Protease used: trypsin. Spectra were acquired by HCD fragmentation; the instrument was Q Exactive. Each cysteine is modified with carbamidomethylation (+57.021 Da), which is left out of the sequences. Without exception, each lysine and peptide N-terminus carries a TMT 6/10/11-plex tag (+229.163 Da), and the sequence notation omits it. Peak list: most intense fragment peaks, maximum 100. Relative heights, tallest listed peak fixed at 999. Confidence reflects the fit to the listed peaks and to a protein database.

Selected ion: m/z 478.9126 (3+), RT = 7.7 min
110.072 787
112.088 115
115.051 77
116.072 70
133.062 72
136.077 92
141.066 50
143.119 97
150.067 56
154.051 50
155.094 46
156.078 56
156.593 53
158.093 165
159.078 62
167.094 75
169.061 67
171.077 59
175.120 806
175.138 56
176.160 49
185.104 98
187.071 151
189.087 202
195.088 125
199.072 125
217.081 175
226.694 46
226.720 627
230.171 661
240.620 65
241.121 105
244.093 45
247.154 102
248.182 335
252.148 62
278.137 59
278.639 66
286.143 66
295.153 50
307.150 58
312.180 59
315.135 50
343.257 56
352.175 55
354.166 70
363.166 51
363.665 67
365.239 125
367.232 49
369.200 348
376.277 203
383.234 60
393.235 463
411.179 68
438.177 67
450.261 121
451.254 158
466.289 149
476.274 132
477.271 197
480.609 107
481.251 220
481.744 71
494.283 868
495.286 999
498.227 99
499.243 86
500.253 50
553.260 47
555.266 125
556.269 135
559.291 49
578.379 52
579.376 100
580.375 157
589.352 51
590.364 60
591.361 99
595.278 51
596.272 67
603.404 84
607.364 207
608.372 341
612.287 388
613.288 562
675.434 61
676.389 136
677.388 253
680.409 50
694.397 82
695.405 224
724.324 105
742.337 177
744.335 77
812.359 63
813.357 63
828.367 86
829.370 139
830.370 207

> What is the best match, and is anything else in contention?
YTISEGGEGHR, probability 90%

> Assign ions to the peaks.
175.12 (y1), 312.18 (y2), 156.59 (y2++), 369.20 (y3), 185.10 (y3++), 555.27 (y5), 278.14 (y5++), 612.29 (y6), 828.37 (y8), 393.24 (b1), 494.28 (b2), 607.36 (b3), 694.40 (b4), 158.09 (y1-NH3), 295.15 (y2-NH3), 352.18 (y3-NH3), 240.62 (y4-H2O++), 476.27 (b2-H2O), 589.35 (b3-H2O), 676.39 (b4-H2O), 365.24 (a1), 466.29 (a2), 579.38 (a3), 244.09 (internal-EGG), 110.07 (imm. H), 112.09 (imm. R-NH3), 136.08 (imm. Y), 230.17 (cleaved tag)